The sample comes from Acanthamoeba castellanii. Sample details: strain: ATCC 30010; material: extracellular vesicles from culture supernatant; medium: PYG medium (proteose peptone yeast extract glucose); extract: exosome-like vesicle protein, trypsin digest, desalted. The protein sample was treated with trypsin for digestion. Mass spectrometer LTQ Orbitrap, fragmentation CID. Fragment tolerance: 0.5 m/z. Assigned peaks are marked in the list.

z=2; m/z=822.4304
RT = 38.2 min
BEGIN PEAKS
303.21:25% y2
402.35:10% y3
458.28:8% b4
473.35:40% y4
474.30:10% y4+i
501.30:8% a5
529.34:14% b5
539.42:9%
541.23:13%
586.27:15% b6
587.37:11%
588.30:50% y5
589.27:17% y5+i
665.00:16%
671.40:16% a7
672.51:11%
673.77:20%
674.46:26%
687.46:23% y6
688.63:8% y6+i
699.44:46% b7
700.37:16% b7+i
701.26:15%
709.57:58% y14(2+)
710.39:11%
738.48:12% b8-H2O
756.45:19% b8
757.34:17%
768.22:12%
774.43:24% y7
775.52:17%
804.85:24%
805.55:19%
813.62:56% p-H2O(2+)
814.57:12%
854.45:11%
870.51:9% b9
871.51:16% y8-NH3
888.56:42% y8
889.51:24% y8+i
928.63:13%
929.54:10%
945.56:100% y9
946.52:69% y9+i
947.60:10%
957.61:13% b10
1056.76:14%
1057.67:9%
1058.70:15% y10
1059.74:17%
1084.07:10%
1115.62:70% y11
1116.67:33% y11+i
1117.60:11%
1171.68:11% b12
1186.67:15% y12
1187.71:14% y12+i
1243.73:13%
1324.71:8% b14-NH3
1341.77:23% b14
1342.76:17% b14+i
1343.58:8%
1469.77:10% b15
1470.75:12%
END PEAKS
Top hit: ILAC[+57.0215]AGLGNSVDAVQR
Est. probability: 0.99
Alternative assignments: none close
Calculated mass: 1642.8461 Da; Error: +0.1 ppm; Intensity explained: 72%; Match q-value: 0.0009; Residues whose order the peaks leave open: A3-C4